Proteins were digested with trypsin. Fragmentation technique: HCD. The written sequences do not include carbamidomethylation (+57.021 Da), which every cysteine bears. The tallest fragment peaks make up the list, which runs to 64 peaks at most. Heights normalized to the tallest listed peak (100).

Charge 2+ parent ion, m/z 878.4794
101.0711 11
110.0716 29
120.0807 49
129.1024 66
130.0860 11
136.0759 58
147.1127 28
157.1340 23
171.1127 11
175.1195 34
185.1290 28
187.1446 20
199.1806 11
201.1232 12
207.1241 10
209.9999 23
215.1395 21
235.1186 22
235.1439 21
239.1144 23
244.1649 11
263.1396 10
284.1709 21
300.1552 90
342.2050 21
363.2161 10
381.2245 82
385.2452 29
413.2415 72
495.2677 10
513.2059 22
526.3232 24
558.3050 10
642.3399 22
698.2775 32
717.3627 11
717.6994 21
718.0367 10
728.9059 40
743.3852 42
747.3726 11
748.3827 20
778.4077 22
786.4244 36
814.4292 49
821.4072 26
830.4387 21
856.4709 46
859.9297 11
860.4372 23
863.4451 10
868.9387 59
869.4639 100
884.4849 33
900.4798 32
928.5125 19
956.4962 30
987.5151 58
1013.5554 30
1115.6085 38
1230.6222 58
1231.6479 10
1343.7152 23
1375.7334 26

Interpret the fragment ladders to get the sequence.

Converting the precursor at m/z 878.4794 (2+) to neutral mass gives 1754.944 Da.

y-ion series, C-terminus onward, starting at 19.018 (water plus a proton):
y1 147.1127: +128.0949 = K
y2 284.1709: +137.0582 = H
y3 381.2245: +97.0536 = P
y4 495.2677: +114.0432 = N
y5 642.3399: +147.0722 = F
y6 743.3852: +101.0453 = T
y7 856.4709: +113.0857 = L/I
y8 987.5151: +131.0442 = M
y9 1115.6085: +128.0934 = K
y10 1230.6222: +115.0137 = D
y11 1343.7152: +113.0930 = L/I
Going from the last y ion to the whole peptide (MH+): 412.24 = residues left unassigned

Take a proton (1.007) as the start and read the b series from the N-terminus:
b2 185.1290: +184.1217 = a mass that would fit A + L/I
b3 300.1552: +115.0262 = D
b4 413.2415: +113.0863 = L/I
b5 526.3232: +113.0817 = L/I
b ion 900.4798: +374.1566 = residues left unassigned
b ion 1013.5554: +113.0756 = L/I
b ion 1375.7334: +362.1780 = residues left unassigned
Spacing between the final b ion and MH+ minus water: 362.21 = residues left unassigned

From these steps alone: <184.1217>DLLDKMLTFNPHK. Any L could be I.

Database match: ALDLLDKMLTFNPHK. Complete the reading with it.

184.1217 = AL (calculated 184.121)
Total: 1754.939 Da calculated, 1754.944 Da from the precursor.

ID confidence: 0.99
Assignments: 869.46 (precursor-18(2+)) | 300.16 (b3) | 381.22 (y3) | 413.24 (b4) | 129.10 (y1-18) | 1230.62 (y10) | 987.52 (y8) | 120.08 (immonium F) | 856.47 (y7) | 743.39 (y6) | 728.91 (y12(2+)) | 1115.61 (y9) | 786.42 (y13(2+)) | 900.48 (b8) | 1013.56 (b9) | 110.07 (immonium H) | 385.25 (a4) | 185.13 (b2) | 147.11 (y1) | 1375.73 (b12) | 526.32 (b5) | 157.13 (a2) | 1343.72 (y11) | 642.34 (y5) | 235.12 (int(PH)) | 342.21 (int(LDL)) | 215.14 (int(LT)) | 284.17 (y2) | 187.14 (int(LT-28)) | 130.09 (y1-17) | 207.12 (int(PH-28)) | 495.27 (y4) | 558.31 (y9(2+)) | 363.22 (y3-18)